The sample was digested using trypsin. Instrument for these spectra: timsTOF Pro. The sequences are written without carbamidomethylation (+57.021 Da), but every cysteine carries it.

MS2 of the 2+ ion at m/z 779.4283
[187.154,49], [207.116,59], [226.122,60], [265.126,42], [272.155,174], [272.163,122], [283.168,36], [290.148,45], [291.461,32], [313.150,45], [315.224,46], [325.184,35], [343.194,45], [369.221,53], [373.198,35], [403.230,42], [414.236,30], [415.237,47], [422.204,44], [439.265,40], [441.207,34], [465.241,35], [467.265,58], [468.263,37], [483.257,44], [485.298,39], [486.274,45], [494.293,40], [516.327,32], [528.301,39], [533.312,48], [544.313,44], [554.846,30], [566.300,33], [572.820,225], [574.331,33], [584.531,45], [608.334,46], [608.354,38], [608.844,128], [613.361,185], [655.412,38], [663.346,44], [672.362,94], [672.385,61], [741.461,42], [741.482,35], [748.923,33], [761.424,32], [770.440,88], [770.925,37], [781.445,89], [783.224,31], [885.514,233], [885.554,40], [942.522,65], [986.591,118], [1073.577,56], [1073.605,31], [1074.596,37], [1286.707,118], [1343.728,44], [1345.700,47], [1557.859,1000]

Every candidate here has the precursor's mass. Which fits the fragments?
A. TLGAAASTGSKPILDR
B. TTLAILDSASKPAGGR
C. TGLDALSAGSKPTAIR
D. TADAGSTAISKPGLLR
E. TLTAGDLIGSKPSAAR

A, TLGAAASTGSKPILDR. Looking at matched b and y ions, we get 14 for A, 1 for B, 2 for C, 0 for D and 2 for E.

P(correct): 99%
Assigned peaks:
| m/z | ion |
|---|---|
| 272.163 | b3 |
| 290.148 | y2 |
| 325.184 | b4-H2O |
| 343.194 | b4 |
| 403.230 | y3 |
| 414.236 | b5 |
| 467.265 | b6-H2O |
| 528.301 | y10-H2O^2+ |
| 572.820 | y11^2+ |
| 608.334 | y12^2+ |
| 613.361 | y5 |
| 672.362 | y14^2+ |
| 741.461 | y6 |
| 770.440 | precursor-H2O^2+ |
| 770.925 | precursor-NH3^2+ |
| 885.514 | y8 |
| 1073.605 | y10 |
| 1286.707 | y13 |
| 1343.728 | y14 |
| 1557.859 | precursor |